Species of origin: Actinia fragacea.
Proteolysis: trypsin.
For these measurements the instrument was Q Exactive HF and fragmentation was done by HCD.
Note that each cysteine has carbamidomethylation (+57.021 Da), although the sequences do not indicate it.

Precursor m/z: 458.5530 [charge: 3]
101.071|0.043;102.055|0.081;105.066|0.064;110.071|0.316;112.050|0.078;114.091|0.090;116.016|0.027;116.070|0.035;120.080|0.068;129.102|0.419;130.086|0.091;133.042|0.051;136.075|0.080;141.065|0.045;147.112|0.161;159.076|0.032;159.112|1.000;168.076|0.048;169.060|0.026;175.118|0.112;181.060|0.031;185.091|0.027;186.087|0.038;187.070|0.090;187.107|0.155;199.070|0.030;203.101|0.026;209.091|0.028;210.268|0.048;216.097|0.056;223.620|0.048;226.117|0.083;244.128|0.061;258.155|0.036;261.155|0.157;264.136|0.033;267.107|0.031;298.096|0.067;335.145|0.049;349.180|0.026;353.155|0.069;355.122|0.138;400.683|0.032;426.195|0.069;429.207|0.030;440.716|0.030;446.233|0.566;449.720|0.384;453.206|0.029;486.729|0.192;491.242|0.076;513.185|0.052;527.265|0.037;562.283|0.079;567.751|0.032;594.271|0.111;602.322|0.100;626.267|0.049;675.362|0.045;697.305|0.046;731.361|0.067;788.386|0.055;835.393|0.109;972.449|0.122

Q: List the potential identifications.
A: SVSQHCLATENK
Certainty: firm

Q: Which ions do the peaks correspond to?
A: 159.112: a2, 129.102: y1-H2O, 110.071: imm(H), 486.729: y8++, 147.112: y1, 261.155: y2, 187.107: b2, 972.449: y8, 594.271: y10++, 835.393: y7, 130.086: y1-NH3, 102.055: imm(E), 562.283: y5, 491.242: y4, 353.155: int(SQH), 298.096: int(HC), 244.128: y2-NH3, 216.097: int(SQ), 513.185: int(SQHC), 133.042: imm(C(cam)), 335.145: int(SQH-H2O), 675.362: y6, 101.071: imm(Q)

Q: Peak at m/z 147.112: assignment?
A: m/z 147.112: y1, the last residue (K), charge 1+.

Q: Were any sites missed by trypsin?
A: Missed cleavages: none.

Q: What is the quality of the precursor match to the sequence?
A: Referenced to the computed m/z of 458.5541, the error is -2.4 ppm.

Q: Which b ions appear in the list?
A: b2.